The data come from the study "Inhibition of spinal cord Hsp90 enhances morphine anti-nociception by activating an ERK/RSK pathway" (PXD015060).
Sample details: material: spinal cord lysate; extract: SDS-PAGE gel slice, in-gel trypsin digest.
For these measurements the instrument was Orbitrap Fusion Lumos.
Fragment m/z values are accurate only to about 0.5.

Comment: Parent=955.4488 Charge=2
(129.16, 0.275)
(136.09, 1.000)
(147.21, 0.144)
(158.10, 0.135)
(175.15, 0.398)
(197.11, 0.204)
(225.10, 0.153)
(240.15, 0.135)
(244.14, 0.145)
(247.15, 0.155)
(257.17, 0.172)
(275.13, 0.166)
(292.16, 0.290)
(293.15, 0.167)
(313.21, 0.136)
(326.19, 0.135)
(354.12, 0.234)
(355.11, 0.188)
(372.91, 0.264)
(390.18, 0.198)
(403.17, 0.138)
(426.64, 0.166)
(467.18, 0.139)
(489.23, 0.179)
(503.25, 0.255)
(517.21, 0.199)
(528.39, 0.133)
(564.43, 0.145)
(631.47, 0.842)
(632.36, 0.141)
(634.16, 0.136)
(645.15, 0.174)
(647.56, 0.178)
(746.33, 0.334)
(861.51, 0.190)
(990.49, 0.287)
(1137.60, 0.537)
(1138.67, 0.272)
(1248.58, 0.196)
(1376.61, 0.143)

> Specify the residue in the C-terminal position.
R, that is, arginine.

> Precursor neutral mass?
Multiplying (m/z − 1.00728) by 2 gives a neutral mass of 1908.883 Da.

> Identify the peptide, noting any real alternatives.
1. [Ammonia-loss]-QLEYQQFEDDKLSQR (very high)

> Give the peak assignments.
136.09 is Imm-Y, 158.10 is y1-17, 175.15 is y1, 197.11 is a2, 225.10 is b2, 326.19 is a3, 354.12 is b3, 390.18 is y3, 489.23 is a4, 503.25 is y4, 517.21 is b4, 631.47 is y5, 632.36 is y5+i, 645.15 is b5, 746.33 is y6, 861.51 is y7, 990.49 is y8, 1137.60 is y9, 1138.67 is y9+i, 1248.58 is y10-17, 1376.61 is y11-17

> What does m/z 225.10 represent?
The ion b2 accounts for m/z 225.10: the first 2 residues (QL), charge 1+.

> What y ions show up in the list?
y1, y3, y4, y5, y6, y7, y8 and y9.

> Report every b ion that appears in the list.
b2, b3, b4 and b5.